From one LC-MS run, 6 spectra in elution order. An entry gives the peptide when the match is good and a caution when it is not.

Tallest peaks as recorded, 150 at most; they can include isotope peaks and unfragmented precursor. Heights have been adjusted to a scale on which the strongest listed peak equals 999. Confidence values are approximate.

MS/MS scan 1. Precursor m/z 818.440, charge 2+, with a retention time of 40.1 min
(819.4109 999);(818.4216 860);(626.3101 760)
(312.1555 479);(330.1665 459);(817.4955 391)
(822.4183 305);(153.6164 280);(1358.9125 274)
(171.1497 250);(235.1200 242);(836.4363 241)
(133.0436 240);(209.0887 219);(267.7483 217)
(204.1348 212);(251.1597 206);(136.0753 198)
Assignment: DTILNAGKPVPHMNK as its M+1 isotope [toss-up]
Observed mass: 1634.865 Da (M+1 peak)
Assignments: 626.3101 = y5 | 312.1555 = b3-18 | 330.1665 = b3 | 822.4183 = y7 | 235.1200 = PH internal

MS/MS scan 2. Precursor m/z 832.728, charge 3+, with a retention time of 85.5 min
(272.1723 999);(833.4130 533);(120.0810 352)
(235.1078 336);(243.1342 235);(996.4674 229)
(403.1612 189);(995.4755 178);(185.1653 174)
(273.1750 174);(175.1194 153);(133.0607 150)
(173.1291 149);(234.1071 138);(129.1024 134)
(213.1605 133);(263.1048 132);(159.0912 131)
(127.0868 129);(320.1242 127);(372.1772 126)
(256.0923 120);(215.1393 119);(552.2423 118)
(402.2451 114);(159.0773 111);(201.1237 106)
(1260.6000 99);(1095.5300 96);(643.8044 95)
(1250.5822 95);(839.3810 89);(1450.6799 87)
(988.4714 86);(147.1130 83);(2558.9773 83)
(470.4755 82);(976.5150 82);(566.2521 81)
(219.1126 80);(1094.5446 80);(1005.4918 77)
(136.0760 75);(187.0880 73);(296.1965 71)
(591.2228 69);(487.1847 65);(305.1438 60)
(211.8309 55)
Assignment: DFGTVTAGSSNINHVGVC(cam)YNNLR as its M+1 isotope [very likely]
Observed mass: 2495.162 Da (M+1 peak)
Assignments: 120.0810 = imm F | 235.1078 = a2 | 403.1612 = b4-18 | 995.4755 = y8 | 175.1194 = y1 | 263.1048 = b2 | 320.1242 = b3 | 402.2451 = y3 | 839.3810 = y6 | 988.4714 = y18^2+ | 1094.5446 = y9 | 136.0760 = imm Y

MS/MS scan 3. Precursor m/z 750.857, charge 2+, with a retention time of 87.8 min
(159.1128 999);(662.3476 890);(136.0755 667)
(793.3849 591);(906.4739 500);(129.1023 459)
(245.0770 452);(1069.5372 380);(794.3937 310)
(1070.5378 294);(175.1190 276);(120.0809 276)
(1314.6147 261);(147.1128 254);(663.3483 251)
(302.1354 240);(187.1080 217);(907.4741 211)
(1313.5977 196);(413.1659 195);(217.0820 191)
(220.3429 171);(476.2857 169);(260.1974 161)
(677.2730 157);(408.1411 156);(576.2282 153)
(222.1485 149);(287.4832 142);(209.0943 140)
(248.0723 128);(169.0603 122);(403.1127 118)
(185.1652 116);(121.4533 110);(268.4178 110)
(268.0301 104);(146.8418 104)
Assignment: SVDEYLMGETSLR as its M+1 isotope [near certain]
Observed mass: 1499.699 Da (M+1 peak)
Assignments: 159.1128 = a2 | 662.3476 = y6 | 136.0755 = imm Y | 793.3849 = y7 | 906.4739 = y8 | 245.0770 = DE internal | 1069.5372 = y9 | 794.3937 = y7 iso1 | 1070.5378 = y9 iso1 | 175.1190 = y1 | 663.3483 = y6 iso1 | 302.1354 = b3 | 187.1080 = b2 | 907.4741 = y8 iso1 | 1313.5977 = y11 | 413.1659 = b4-18 | 217.0820 = DE-28 internal | 476.2857 = y4 | 408.1411 = DEY internal | 576.2282 = b5-18

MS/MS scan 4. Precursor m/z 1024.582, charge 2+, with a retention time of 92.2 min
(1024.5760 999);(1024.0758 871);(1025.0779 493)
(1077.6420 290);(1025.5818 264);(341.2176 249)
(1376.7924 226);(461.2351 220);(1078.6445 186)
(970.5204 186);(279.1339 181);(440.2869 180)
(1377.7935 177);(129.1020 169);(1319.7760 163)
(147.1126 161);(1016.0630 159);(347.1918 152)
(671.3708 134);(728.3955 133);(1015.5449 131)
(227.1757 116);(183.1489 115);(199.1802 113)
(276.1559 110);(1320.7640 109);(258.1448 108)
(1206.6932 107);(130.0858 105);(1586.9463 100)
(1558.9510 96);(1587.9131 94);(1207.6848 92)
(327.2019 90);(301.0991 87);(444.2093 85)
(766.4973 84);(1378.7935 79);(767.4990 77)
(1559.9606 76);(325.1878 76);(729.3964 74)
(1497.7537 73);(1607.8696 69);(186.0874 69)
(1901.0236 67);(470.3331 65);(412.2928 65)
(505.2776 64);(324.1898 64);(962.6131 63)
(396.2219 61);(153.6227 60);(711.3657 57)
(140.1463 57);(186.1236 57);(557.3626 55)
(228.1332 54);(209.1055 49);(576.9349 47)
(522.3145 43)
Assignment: ILNVIGRPVDELGPINAEK as its M+1 isotope [near certain]
Observed mass: 2047.149 Da (M+1 peak)
Assignments: 1024.5760 = prec^2+ iso1 | 1024.0758 = prec^2+ | 1025.0779 = prec^2+ iso2 | 1077.6420 = b10 | 1025.5818 = prec^2+ iso3 | 341.2176 = b3 | 1376.7924 = b13 | 461.2351 = y4 | 1078.6445 = b10 iso1 | 970.5204 = y9 | 440.2869 = b4 | 1377.7935 = b13 iso1 | 129.1020 = y1-18 | 1319.7760 = b12 | 147.1126 = y1 | 347.1918 = y3 | 671.3708 = y6 | 728.3955 = y7 | 227.1757 = b2 | 199.1802 = a2 | 276.1559 = y2 | 258.1448 = y2-18 | 1206.6932 = b11 | 130.0858 = y1-17 | 1586.9463 = b15 | 327.2019 = LNV internal | 444.2093 = y4-17 | 766.4973 = b7 | 1378.7935 = b13 iso2 | 767.4990 = b7 iso1 | 325.1878 = PIN internal | 729.3964 = y7 iso1 | 1607.8696 = y15 | 186.0874 = NA internal | 412.2928 = a4 | 324.1898 = b3-17 | 962.6131 = b9 | 396.2219 = PINA internal | 711.3657 = y7-17 | 228.1332 = LN internal

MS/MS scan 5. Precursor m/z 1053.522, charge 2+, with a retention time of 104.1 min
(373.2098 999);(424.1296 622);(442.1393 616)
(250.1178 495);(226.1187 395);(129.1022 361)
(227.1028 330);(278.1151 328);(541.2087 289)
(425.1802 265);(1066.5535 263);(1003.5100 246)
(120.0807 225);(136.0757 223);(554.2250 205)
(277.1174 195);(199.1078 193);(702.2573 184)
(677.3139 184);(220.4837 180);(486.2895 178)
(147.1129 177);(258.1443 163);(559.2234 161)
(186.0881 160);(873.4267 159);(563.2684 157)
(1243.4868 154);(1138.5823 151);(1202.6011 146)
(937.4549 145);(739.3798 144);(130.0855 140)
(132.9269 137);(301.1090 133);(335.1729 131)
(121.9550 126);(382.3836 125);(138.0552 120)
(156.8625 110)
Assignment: NYFEIGQM(ox)GIEHALIPEK as its M+1 isotope [very likely]
Observed mass: 2105.029 Da (M+1 peak)
Assignments: 373.2098 = y3 | 250.1178 = a2 | 129.1022 = y1-18 | 278.1151 = b2 | 425.1802 = b3 | 120.0807 = imm F | 136.0757 = imm Y | 554.2250 = b4 | 486.2895 = y4 | 147.1129 = y1 | 258.1443 = y2-18 | 130.0855 = y1-17

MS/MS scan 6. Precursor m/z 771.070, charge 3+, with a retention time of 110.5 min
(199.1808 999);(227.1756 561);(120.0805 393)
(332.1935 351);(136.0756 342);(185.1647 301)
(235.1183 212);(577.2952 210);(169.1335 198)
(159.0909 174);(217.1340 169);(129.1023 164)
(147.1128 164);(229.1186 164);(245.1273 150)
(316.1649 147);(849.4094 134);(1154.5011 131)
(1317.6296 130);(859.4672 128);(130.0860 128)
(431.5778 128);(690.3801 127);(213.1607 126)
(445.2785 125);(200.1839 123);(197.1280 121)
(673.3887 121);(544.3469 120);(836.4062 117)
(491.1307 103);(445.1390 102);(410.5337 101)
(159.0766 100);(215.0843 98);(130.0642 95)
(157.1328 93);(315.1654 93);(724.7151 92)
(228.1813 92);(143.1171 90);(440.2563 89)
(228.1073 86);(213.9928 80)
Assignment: IIAPFAPHFAEEQWEVLGQK as its M+1 isotope [very likely]
Observed mass: 2310.188 Da (M+1 peak)
Assignments: 199.1808 = a2 | 227.1756 = b2 | 120.0805 = imm F | 332.1935 = y3 | 185.1647 = VL-28 internal | 235.1183 = PH internal | 159.0909 = imm W | 217.1340 = PF-28 internal | 129.1023 = y1-18 | 147.1128 = y1 | 229.1186 = EV internal | 245.1273 = PF internal | 316.1649 = APF internal | 859.4672 = y7 | 130.0860 = y1-17 | 213.1607 = VL internal | 445.2785 = y4 | 200.1839 = a2 iso1 | 673.3887 = y6 | 544.3469 = y5 | 315.1654 = y3-17 | 228.1813 = b2 iso1

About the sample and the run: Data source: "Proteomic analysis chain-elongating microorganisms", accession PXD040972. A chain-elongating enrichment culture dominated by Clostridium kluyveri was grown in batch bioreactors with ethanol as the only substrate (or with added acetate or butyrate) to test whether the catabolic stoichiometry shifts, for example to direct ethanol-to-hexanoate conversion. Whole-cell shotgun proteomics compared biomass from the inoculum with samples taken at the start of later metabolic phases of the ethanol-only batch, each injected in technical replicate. Conditions of this sample: organism: Clostridium kluyveri-dominated enrichment culture; material: cell pellet; medium: mineral medium. The digesting enzyme was trypsin. Instrument: Q Exactive; fragmentation: HCD.